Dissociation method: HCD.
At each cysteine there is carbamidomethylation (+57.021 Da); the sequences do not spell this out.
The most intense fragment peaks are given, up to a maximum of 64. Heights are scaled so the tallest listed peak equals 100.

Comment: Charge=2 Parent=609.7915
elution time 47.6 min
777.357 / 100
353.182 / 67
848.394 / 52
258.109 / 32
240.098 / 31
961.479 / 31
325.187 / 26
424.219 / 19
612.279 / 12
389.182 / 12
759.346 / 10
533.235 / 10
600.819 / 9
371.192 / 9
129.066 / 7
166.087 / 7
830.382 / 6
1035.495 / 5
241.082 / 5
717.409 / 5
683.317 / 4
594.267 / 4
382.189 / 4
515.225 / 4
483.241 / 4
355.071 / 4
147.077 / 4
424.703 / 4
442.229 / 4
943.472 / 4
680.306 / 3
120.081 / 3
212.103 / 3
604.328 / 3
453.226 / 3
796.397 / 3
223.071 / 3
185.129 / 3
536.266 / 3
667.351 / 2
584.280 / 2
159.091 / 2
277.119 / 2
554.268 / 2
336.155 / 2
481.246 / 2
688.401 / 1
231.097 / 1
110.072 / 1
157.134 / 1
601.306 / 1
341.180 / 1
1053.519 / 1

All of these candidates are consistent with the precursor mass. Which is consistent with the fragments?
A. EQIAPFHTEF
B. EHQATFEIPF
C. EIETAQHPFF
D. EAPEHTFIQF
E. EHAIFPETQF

The answer is A. Ion types: b and y; matched: 12 for A, 2 for B, 2 for C, 2 for D and 2 for E.

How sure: secure
Fragment ions: 110.072 is H immonium, 120.081 is F immonium, 157.134 is int. IA-CO, 166.087 is y1, 185.129 is int. IA, 231.097 is int. TE, 240.098 is b2-H2O, 241.082 is b2-NH3, 258.109 is b2, 277.119 is y2-H2O, 353.182 is b3-H2O, 371.192 is b3, 382.189 is int. PFH, 389.182 is y6++, 424.219 is b4-H2O, 424.703 is y7++, 442.229 is b4, 453.226 is int. APFH, 481.246 is y8++, 515.225 is y4-H2O, 533.235 is y4, 536.266 is y9-H2O++, 612.279 is int. PFHTE, 680.306 is y5, 759.346 is y6-H2O, 777.357 is y6, 830.382 is y7-H2O, 848.394 is y7, 943.472 is y8-H2O, 961.479 is y8, 1035.495 is b9-H2O